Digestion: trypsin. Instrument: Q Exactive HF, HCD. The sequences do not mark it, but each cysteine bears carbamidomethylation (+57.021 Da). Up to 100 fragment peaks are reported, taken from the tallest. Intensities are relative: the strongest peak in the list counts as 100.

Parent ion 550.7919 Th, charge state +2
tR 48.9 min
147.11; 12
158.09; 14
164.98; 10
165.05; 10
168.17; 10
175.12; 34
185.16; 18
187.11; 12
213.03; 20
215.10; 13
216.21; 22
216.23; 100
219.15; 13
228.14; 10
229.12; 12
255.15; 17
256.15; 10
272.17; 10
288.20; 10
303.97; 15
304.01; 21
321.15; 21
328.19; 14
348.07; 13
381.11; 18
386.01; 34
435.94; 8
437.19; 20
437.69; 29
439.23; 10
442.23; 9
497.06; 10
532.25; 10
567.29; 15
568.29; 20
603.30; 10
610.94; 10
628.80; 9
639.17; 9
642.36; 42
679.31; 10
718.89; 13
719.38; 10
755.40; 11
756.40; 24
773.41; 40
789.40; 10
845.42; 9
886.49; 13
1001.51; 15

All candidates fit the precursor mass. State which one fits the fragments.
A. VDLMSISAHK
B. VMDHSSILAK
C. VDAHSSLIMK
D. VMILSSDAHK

The answer is A. Matching the b and y ions to the spectrum gives 8 for A, 2 for B, 4 for C and 2 for D.

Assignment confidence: confident
Fragment assignments:
| m/z | ion |
|---|---|
| 147.11 | y1 |
| 187.11 | a2 |
| 215.10 | b2 |
| 328.19 | b3 |
| 442.23 | y4 |
| 642.36 | y6 |
| 755.40 | y7-18 |
| 773.41 | y7 |
| 886.49 | y8 |
| 1001.51 | y9 |